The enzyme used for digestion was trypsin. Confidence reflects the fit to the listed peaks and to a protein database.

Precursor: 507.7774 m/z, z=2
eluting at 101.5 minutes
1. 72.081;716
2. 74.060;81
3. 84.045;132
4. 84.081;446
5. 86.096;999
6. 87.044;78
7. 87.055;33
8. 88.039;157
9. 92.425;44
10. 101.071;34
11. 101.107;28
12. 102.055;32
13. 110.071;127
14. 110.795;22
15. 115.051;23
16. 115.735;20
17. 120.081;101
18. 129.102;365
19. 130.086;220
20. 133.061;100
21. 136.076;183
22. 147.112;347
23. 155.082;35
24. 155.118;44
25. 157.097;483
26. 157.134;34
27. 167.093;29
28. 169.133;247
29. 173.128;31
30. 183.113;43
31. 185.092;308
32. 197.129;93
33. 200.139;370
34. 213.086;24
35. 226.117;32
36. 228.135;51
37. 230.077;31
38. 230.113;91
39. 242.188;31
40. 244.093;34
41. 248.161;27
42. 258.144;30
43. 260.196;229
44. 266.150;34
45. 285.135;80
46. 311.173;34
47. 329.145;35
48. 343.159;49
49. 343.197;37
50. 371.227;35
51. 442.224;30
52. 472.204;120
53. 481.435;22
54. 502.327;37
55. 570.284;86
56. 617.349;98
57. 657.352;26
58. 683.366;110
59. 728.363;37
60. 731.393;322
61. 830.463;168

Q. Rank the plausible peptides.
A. {"SPVNDLEIK": "99%"}

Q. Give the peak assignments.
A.
mz,ion
86.096,imm L/I
72.081,imm V
157.097,a2
84.081,imm K-NH3
129.102,y1-H2O
147.112,y1
731.393,y6
185.092,b2
169.133,internal PV-CO
260.196,y2
130.086,y1-NH3
830.463,y7
88.039,imm D
84.045,imm E-H2O
472.204,internal NDLE
617.349,y5
197.129,internal PV
343.159,internal NDL
502.327,y4
329.145,internal VND
371.227,y3-H2O
266.150,b3-H2O
311.173,internal PVN
87.055,imm N
102.055,imm E
230.077,internal ND
242.188,y2-H2O
101.107,imm K

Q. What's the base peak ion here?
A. m/z 86.096 is due to imm L/I, that is, the immonium ion of leucine or isoleucine.

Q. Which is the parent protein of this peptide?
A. protein adenylyltransferase (B0X56_04660, A0ABD6QX11, Helicobacter pylori), residues 139 to 147 (not unique: other genes encoding it, 24).